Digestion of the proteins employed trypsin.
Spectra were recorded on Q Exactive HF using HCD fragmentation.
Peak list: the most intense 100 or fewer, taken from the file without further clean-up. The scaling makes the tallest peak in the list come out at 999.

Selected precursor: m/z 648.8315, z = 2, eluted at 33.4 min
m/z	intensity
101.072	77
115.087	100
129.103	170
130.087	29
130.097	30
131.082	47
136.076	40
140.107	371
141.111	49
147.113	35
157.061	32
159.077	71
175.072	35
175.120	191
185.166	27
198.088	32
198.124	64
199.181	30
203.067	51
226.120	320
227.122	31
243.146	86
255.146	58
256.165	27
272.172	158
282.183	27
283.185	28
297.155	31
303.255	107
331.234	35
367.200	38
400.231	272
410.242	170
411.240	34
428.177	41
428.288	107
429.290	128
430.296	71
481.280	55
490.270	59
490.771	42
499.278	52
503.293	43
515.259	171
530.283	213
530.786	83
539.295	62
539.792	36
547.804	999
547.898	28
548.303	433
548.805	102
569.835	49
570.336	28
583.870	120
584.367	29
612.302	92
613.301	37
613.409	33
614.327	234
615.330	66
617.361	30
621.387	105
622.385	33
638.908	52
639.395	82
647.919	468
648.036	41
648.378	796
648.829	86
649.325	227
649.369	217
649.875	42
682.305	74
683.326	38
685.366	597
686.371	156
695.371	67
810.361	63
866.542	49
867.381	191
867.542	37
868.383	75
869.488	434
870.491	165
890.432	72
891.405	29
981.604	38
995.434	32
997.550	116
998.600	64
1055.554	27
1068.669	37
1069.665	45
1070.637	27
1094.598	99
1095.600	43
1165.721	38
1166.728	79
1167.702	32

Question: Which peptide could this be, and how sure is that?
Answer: SDPQK(prop)AVDQPR
Estimated probability: 0.90

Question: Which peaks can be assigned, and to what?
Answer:
y1	175.12
y2	272.17
y3	400.23
y4	515.26
y5	614.33
y6	685.37
y7	869.49
y8	997.55
y8^2+	499.28
y9	1094.60
y9^2+	547.80
b2	203.07
b4	428.18
b5	612.30
y2-17	255.15
y8-18^2+	490.27
y9-17^2+	539.30
a2	175.07
int. PQ-28	198.12
int. PQ	226.12
int. K(prop)A	256.17
int. PQK(prop)	410.24
int. PQK(prop)A	481.28
int. PQK(prop)AVD	695.37
Imm-Q	101.07
int. PQ isotope	227.12
y8-18^2+ isotope	490.77
y9-17^2+ isotope	539.79
y9^2+ isotope	548.30
y9^2+ 2nd isotope	548.81
b5 isotope	613.30
y5 isotope	615.33
y6 isotope	686.37
y7 isotope	870.49
y9 isotope	1095.60

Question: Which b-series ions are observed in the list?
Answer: b2, b4 and b5.

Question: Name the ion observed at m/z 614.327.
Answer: The peak at m/z 614.327 belongs to y5, i.e. the last 5 residues (VDQPR), charge 1+.

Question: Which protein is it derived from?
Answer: Methyl-CpG-binding domain protein 3 (MBD3, O95983), residues 125 to 135.